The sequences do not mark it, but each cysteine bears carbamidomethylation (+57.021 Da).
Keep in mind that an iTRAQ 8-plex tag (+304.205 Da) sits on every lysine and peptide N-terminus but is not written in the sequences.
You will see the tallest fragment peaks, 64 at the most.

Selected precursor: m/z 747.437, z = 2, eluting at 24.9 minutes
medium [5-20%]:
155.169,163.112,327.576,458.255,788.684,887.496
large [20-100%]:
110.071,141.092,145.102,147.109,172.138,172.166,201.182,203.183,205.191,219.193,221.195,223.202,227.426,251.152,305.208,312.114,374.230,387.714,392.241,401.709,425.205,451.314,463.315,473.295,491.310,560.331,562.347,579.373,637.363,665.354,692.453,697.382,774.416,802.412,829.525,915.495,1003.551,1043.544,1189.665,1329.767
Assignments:
  451.314 y1 +K
  579.373 y2 +Q
  692.453 y3 +I
  665.354 b3 +TCV
  802.412 b4 +H
  401.709 b4^2
  915.495 b5 +I
  458.255 b5^2
  1043.544 b6 +Q
  562.347 y2-NH3
  637.363 a3
  774.416 a4
  887.496 a5
  110.071 Imm-H
  305.208 whole tag
Rank 1: TCVHIQK
Confidence: 85%
Formula: C51[13C]14H112N18[15N]2O17S; Backbone bonds with an ion: 4 of 6; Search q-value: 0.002; Protein: Bromodomain and WD repeat-containing protein 1 (A0A8C2RKU0); Order not shown by the fragments: T1-V3

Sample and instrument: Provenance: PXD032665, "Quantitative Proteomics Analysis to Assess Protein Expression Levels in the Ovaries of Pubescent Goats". Species: Capra hircus. The sample: strain: Anhui white goat; material: ovary; itraq mix: prepubertal and pubertal ovaries. Protease used: trypsin. Instrument: Q Exactive HF.